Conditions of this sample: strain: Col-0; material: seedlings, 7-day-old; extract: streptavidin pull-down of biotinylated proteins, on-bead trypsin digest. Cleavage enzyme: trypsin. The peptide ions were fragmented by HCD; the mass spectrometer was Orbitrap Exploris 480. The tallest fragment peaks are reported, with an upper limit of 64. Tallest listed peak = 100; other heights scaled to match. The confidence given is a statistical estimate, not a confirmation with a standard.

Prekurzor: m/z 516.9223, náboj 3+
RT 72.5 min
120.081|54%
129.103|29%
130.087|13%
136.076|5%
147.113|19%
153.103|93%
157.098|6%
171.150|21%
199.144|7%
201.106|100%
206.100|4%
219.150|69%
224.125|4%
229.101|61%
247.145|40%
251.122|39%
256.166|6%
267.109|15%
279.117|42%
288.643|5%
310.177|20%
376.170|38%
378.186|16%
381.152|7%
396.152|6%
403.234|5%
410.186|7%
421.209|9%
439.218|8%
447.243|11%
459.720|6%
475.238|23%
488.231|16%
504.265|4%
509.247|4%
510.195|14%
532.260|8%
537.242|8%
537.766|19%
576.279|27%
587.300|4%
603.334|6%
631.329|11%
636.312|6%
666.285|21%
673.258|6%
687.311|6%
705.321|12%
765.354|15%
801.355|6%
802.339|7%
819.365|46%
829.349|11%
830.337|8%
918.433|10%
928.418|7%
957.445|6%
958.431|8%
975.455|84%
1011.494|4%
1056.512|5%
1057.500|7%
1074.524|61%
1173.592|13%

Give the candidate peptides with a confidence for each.
1. PMFVVGVNEHEYK [very high, 99%]

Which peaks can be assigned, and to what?
* 201.106 = a2
* 975.455 = y8
* 219.150 = int. FV-CO
* 1074.524 = y9
* 229.101 = b2
* 120.081 = immonium F
* 819.365 = y6
* 279.117 = int. MF
* 247.145 = int. FV
* 251.122 = int. MF-CO
* 376.170 = b3
* 129.103 = y1-H2O
* 576.279 = y4
* 475.238 = b4
* 171.150 = int. VV-CO
* 310.177 = y2
* 537.766 = y9++
* 147.113 = y1
* 488.231 = y8++
* 378.186 = int. MFV
* 267.109 = int. EH
* 510.195 = int. NEHE
* 130.087 = y1-NH3
* 1173.592 = y10
* 705.321 = y5
* 631.329 = b6
* 447.243 = a4
* 918.433 = y7
* 421.209 = y3-H2O
* 439.218 = y3
* 958.431 = y8-NH3
* 410.186 = y6++
* 381.152 = int. NEH
* 802.339 = y6-NH3
* 199.144 = int. VV
* 1057.500 = y9-NH3
* 957.445 = y8-H2O
* 603.334 = a6
* 459.720 = y7++
* 687.311 = y5-H2O
* 256.166 = int. VVG
* 396.152 = int. EHE
* 157.098 = int. VG
* 801.355 = y6-H2O
* 403.234 = int. FVVG
* 136.076 = immonium Y
* 288.643 = y4++
* 1056.512 = y9-H2O
* 587.300 = y10++